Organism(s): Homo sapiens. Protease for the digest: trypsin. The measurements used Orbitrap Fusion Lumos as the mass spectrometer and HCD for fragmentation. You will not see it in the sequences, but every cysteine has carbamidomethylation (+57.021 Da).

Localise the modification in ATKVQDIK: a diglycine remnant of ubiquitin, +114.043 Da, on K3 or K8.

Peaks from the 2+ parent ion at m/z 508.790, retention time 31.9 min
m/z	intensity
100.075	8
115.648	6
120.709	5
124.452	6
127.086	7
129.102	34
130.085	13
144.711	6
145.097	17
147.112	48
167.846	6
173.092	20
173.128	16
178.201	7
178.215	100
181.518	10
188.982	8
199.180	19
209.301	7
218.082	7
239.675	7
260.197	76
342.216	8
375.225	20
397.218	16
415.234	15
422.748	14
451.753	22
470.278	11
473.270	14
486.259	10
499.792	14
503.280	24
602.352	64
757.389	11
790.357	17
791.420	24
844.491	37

So it is K3: ATK[GG]VQDIK. Supporting ion data: y1 at 147.112, y2 at 260.197 and y5 at 602.352. Fit: K3, not K8.

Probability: 0.99
Peaks accounted for: 147.112 y1, 260.197 y2, 375.225 y3, 503.280 y4, 602.352 y5, 844.491 y6, 422.748 y6 2+, 473.270 y7 2+, 173.092 b2, 415.234 b3, 757.389 b6, 129.102 y1-H2O, 130.085 y1-NH3, 486.259 y4-NH3, 397.218 b3-H2O, 145.097 a2, 499.792 parent-H2O 2+, 342.216 int. K[GG]V